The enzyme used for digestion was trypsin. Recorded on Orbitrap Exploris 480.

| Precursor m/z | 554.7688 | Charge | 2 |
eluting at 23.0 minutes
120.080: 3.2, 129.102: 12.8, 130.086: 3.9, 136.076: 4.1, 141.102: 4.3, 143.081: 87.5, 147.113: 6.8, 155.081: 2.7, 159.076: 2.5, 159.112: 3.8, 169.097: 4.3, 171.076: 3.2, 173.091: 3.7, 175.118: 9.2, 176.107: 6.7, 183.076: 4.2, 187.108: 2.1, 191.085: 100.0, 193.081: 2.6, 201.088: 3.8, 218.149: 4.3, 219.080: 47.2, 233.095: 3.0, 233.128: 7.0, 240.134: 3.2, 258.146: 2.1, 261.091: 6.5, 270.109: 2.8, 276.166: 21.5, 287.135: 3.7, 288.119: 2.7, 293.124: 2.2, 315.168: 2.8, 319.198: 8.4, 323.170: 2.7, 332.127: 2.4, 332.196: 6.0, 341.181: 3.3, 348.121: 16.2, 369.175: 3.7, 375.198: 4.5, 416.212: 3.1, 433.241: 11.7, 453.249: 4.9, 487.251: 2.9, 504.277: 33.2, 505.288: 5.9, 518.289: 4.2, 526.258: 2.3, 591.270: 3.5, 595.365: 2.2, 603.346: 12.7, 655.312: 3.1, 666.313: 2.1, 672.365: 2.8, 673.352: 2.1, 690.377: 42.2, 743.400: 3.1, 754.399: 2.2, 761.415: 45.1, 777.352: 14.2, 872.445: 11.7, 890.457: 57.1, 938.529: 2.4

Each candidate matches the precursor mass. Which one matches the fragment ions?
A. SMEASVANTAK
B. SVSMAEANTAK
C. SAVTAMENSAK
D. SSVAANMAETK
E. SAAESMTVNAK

Candidate A, SMEASVANTAK.

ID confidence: 99%
Labelled peaks: 129.102: y1-H2O, 130.086: y1-NH3, 147.113: y1, 155.081: internal TA-H2O, 159.076: internal AS, 159.112: internal SV-CO, 169.097: internal SV-H2O, 173.091: internal TA, 183.076: internal EA-H2O, 187.108: internal SV, 191.085: a2, 201.088: internal EA, 218.149: y2, 219.080: b2, 233.095: internal ME-CO, 240.134: internal ASV-H2O, 258.146: internal ASV, 261.091: internal ME, 270.109: internal EAS-H2O, 287.135: internal ANT, 288.119: internal EAS, 319.198: y3, 332.127: internal MEA, 348.121: b3, 416.212: y4-NH3, 433.241: y4, 487.251: y5-NH3, 504.277: y5, 603.346: y6, 672.365: y7-H2O, 673.352: y7-NH3, 690.377: y7, 743.400: y8-H2O, 761.415: y8, 872.445: y9-H2O, 890.457: y9